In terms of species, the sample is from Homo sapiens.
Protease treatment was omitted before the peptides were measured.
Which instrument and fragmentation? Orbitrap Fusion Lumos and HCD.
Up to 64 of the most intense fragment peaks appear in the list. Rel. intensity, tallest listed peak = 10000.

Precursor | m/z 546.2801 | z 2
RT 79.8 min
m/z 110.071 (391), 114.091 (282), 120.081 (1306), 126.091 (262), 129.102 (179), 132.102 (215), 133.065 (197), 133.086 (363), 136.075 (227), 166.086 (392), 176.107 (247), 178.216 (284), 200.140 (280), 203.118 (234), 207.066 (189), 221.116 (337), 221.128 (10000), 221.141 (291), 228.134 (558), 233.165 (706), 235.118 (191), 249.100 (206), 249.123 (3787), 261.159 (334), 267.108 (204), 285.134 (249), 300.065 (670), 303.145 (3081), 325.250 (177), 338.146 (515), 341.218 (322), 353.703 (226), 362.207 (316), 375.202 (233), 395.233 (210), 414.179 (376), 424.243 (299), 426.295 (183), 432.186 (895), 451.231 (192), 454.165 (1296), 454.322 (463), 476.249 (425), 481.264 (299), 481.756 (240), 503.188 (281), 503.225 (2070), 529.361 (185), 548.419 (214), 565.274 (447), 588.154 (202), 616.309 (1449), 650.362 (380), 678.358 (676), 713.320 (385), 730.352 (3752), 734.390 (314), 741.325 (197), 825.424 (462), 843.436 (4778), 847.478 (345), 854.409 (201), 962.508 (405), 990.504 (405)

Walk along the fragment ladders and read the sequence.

Precursor m/z = 546.2801, charge = 2+, neutral mass = 1090.546 Da.

y ions read from the C-terminal end; the starting point is water plus a proton (19.018):
y1 166.086: +147.068 = F
y2 303.145: +137.059 = H
y3 432.186: +129.041 = E
y4 503.225: +71.039 = A
y5 616.309: +113.084 = L/I
y6 730.352: +114.043 = N
y7 843.436: +113.084 = L/I
y8 990.504: +147.068 = F
Gap between the last y ion and the whole peptide (MH+): 101.05 = T

From the N-terminus, the b series, with one proton (1.007) as its origin:
b2 249.123: +248.116 = perhaps F + T (order unknown)
b3 362.207: +113.084 = L/I
b4 476.249: +114.042 = N

The spectrum matches TFLNIAEHF, whose calculated mass is 1090.545 Da. Telling L from I takes more than these masses.

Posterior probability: 0.99
Fragment assignments:
Imm-H: 110.071
Imm-F: 120.081
y1: 166.086
LN-28 internal: 200.140
a2: 221.128
LN internal: 228.134
FL-28 internal: 233.165
EH-18 internal: 249.100
b2: 249.123
FL internal: 261.159
EH internal: 267.108
y2-18: 285.134
y2: 303.145
AEH internal: 338.146
LNI internal: 341.218
b3: 362.207
FLN internal: 375.202
y3-18: 414.179
y3: 432.186
IAEH internal: 451.231
b4: 476.249
y4: 503.225
y5: 616.309
y6-17: 713.320
y6: 730.352
y7-18: 825.424
y7: 843.436
y8: 990.504